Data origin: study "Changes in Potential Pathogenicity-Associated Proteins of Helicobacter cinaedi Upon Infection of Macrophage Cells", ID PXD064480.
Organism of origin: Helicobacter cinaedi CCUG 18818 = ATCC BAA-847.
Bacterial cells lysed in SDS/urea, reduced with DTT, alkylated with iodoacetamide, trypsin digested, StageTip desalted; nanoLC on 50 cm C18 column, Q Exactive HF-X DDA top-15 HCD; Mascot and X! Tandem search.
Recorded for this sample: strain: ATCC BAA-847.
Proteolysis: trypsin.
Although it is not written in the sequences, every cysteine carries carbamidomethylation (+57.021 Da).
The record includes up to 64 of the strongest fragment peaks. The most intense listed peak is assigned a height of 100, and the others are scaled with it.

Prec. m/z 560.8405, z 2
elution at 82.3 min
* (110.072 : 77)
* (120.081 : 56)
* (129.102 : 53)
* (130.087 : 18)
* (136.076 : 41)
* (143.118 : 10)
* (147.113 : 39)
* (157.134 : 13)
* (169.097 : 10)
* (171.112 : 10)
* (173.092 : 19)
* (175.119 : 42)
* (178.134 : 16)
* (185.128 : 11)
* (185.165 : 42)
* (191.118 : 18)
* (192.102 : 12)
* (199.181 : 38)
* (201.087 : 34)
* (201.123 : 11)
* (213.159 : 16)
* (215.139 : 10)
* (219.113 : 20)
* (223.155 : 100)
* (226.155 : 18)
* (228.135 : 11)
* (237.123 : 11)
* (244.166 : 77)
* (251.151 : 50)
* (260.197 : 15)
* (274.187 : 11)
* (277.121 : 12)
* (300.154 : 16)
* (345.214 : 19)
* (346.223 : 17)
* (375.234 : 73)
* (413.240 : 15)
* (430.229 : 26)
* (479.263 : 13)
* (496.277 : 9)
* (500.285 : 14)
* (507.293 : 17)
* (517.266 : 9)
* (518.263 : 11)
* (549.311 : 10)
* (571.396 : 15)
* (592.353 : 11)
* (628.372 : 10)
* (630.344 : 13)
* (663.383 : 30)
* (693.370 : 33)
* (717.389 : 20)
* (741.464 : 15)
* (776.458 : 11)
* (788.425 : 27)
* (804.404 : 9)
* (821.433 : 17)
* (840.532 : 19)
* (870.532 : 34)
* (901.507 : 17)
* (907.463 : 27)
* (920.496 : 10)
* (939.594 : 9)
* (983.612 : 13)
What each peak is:
| m/z | ion |
|---|---|
| 110.072 | immonium H |
| 129.102 | y1-H2O+ |
| 130.087 | y1-NH3+ |
| 147.113 | y1+ |
| 223.155 | a2+ |
| 226.155 | y2-H2O+ |
| 244.166 | y2+ |
| 251.151 | b2+ |
| 300.154 | internal-DLA |
| 345.214 | y3+ |
| 346.223 | b3-H2O+ |
| 413.240 | internal-LDLA |
| 479.263 | b4+ |
| 663.383 | b6+ |
| 870.532 | y8+ |
| 983.612 | y9+ |
ID: HILDLALTPK
Probability correct: 0.99
Calculated monoisotopic mass: 1119.6652 Da
Mass error: +1.1 ppm
Share of listed intensity explained: 39%
Cleavages seen: 7 of 9
Protein match: Phosphoglucomutase/phosphomannomutase, alpha/beta/alpha domain II (glmM_1, A0AAI8MLR7)
Location: 33-42
Organism: Helicobacter cinaedi
Measured neutral mass: 1119.666 Da